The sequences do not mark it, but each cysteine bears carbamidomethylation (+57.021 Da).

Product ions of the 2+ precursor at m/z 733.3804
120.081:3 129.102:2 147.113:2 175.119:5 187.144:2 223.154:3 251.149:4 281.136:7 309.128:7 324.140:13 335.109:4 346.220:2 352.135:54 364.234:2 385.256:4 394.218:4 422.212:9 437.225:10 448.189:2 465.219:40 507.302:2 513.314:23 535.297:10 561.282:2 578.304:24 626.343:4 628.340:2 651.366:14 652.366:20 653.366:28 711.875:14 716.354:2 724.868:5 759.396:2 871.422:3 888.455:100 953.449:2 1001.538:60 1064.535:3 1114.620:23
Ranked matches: {"(carb)-GGGHILPYDQPLR": "99%"}
Modifications: carbamylation on the N-terminus
Monoisotopic mass: 1464.7474 Da
Share of listed intensity explained: 73%
Cleavages seen: 8 of 12
Protein match: Probable serine carboxypeptidase CPVL (CPVL, Q9H3G5)
Observed mass: 1464.746 Da
Order taken from the database: G1-G3, P7-Y8, P11-L12
Assigned peaks:
175.119  y1
223.154  internal HI-28
251.149  internal HI
324.140  a4
352.135  b4
364.234  internal HIL
385.256  y3
437.225  a5
465.219  b5
513.314  y4
578.304  b6
626.343  y10^2
628.340  y5
724.868  precursor-17^2
871.422  y7-17
888.455  y7
953.449  b9
1001.538  y8
1114.620  y9

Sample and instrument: Sample species: Homo sapiens. The sample: run type: fraction series; strain: HEK293; material: cells; fraction: 08. Protein digestion was performed with trypsin. Fragmented by HCD.